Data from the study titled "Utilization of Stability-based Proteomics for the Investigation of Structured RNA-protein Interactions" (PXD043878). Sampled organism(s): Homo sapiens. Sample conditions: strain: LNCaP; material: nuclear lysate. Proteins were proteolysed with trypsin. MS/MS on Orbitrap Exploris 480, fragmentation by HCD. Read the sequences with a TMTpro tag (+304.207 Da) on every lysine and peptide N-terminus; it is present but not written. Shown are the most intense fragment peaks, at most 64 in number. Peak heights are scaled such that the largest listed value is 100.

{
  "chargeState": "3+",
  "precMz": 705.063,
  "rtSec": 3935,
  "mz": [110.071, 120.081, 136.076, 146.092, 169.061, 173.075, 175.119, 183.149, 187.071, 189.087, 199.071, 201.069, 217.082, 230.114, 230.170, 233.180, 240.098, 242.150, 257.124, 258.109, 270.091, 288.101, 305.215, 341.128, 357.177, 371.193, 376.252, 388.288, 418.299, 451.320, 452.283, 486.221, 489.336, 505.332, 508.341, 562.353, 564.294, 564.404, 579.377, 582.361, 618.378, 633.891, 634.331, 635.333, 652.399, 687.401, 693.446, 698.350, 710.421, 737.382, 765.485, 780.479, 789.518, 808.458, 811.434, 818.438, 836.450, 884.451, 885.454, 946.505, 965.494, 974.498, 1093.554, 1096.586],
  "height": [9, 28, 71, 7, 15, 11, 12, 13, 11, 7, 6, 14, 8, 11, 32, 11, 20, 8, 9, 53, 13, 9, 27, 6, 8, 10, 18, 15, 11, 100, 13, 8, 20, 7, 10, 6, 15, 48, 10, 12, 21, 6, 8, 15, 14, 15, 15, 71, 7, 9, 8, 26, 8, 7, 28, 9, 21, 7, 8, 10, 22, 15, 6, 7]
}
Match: ISFITDDPMPLQK, 0.99
Elemental formula: C84[13C]14H159N17[15N]4O27S
Cleavages seen: 8 of 12
Protein's organism: Homo sapiens
Neutral mass: 2112.167 Da
Order not fixed by the main ion series: T5-D7, P8-M9, P10-L11
Identified fragments: y1 451.320, y2 579.377, y4 789.518, b1 418.299, b2 505.332, b3 652.399, b4 765.485, b7 1096.586, y2-NH3 562.353, immonium F 120.081, whole tag 305.215